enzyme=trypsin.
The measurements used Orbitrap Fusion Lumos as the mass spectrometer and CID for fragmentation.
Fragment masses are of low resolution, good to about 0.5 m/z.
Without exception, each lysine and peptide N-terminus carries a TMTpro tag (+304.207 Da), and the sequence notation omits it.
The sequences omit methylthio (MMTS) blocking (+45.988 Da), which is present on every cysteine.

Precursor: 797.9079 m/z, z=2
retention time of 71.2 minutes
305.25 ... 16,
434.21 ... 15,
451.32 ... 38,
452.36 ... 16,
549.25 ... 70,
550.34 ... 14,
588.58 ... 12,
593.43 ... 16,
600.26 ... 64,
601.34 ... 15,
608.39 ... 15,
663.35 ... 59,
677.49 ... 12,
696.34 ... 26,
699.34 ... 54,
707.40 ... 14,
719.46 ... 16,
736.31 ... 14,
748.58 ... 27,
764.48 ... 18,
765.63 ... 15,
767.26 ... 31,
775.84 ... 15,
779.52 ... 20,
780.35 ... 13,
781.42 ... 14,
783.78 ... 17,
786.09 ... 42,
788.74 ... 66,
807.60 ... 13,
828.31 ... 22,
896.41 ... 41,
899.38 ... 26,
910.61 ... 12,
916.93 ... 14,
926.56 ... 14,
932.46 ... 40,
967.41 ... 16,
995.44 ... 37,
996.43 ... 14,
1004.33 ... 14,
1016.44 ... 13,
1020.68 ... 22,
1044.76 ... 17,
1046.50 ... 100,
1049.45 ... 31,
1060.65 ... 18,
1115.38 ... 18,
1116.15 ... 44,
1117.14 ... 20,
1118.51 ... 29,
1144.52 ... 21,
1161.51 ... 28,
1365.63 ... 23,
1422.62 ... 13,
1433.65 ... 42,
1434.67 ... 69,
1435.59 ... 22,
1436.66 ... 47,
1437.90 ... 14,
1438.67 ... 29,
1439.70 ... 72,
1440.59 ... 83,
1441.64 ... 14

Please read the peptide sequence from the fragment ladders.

The precursor at m/z 797.9079, charge 2+, has a neutral mass of 1593.801 Da.

With water plus a proton (19.018) as the starting point, the y ladder from the C-terminus reads:
y1 451.32: +432.30 = K(+304.21)
y2 600.26: +148.94 = C(+45.99)
y3 699.34: +99.08 = V
y4 828.31: +128.97 = E
y5 899.38: +71.07 = A
y6 1046.50: +147.12 = F
y7 1161.51: +115.01 = D
Taking the last y ion from MH+ leaves 433.30 = E with the terminal +304.21

The b series goes from the N-terminus, and its starting value is a proton (1.007):
b1 434.21: +433.20 = E with the terminal +304.21
b2 549.25: +115.04 = D
b3 696.34: +147.09 = F
b4 767.26: +70.92 = A
b5 896.41: +129.15 = E
b6 995.44: +99.03 = V
Subtracting water and the last b ion from MH+: 581.36 = a gap consistent with C(+45.99) + K(+304.21)

EDFAEVCK is the matched peptide, and its calculated mass is 1593.803 Da.

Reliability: very high
Fragment assignments: 451.32 y1 | 600.26 y2 | 699.34 y3 | 828.31 y4 | 899.38 y5 | 1046.50 y6 | 1161.51 y7 | 434.21 b1 | 549.25 b2 | 696.34 b3 | 767.26 b4 | 896.41 b5 | 995.44 b6 | 1144.52 b7 or y7-NH3 | 788.74 precursor-H2O^2 | 452.36 y1 M+1 | 550.34 b2 M+1 | 601.34 y2 M+1 | 996.43 b6 M+1